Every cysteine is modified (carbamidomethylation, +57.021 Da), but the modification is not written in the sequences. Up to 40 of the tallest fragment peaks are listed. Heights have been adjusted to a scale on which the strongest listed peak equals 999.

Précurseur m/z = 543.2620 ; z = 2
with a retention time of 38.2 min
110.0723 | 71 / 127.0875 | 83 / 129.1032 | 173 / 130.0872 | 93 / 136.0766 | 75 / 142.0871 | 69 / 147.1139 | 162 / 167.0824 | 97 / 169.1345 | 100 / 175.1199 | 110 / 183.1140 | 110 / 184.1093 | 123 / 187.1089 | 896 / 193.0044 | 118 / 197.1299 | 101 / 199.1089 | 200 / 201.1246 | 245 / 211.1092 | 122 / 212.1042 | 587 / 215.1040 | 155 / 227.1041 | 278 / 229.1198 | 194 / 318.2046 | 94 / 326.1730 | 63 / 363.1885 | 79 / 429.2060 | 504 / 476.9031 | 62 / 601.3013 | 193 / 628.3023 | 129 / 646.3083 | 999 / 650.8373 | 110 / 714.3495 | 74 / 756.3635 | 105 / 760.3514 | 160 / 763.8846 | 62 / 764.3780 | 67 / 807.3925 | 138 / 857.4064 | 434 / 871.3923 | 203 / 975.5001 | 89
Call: IDPNPADSQ[Deamidated]K
Conf.: 0.99
Alternative assignments: none
Calculated mass: 1084.5037 Da; Precursor mass error: +5.3 ppm; Cleavages seen: 5 of 9; Taxon: Homo sapiens
Fragment annotation: 147.1139 y1, 363.1885 y3, 646.3083 y6, 760.3514 y7, 857.4064 y8, 429.2060 y8++, 229.1198 b2, 326.1730 b3, 129.1032 y1-H2O, 130.0872 y1-NH3, 628.3023 y6-H2O, 211.1092 b2-H2O, 201.1246 a2, 184.1093 int. PN-CO, 212.1042 int. PN

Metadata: The sample analysed here came from Homo sapiens. The sample: material: saliva; clinical group: healthy; fraction: 5. Enzyme: trypsin. Fragment ions were generated by HCD.